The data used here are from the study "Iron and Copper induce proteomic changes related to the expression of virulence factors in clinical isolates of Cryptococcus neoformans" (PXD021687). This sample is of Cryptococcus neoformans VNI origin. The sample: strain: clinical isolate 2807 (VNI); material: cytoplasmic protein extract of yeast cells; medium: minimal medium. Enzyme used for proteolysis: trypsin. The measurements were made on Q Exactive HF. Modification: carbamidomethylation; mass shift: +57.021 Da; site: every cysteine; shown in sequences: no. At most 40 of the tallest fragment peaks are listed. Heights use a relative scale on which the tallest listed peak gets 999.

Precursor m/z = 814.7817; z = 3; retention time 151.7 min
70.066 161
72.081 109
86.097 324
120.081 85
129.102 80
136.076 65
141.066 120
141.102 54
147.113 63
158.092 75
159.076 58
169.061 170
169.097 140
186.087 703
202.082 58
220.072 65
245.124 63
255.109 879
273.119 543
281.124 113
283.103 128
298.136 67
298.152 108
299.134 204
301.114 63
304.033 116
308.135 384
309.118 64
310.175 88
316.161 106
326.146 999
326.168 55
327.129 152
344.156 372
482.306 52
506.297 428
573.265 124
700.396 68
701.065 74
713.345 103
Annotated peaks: 147.113 y1 +K; 310.175 y2 +Y; 506.297 y4 +PV; 186.087 b2 +AN; 273.119 b3 +S; 344.156 b4 +A; 129.102 y1-H2O; 169.061 b2-NH3; 255.109 b3-H2O; 326.146 b4-H2O; 327.129 b4-NH3; 158.092 a2; 245.124 a3; 316.161 a4; 141.066 SA-H2O internal; 141.102 AP-CO internal; 159.076 SA internal; 169.097 AP internal; 202.082 NS internal; 326.168 PLD internal; 573.265 PAEFQ internal; 70.066 P immonium; 72.081 V immonium; 86.097 L/I immonium; 120.081 F immonium; 136.076 Y immonium
Best hit: ANSAPAEFQPLDLLDKLIPVYK - probable
Calculated monoisotopic mass: 2441.3206 Da
Mass error: +1.1 ppm
Bonds covered: 6 of 21
From protein: 5-methyltetrahydropteroyltriglutamate--homocysteine S-methyltransferase (CNAG_01890, J9VXF1)
Protein positions: 174-195
Taxon: Cryptococcus neoformans
Order not shown by the fragments: A1-N2, P5-I18, P19-V20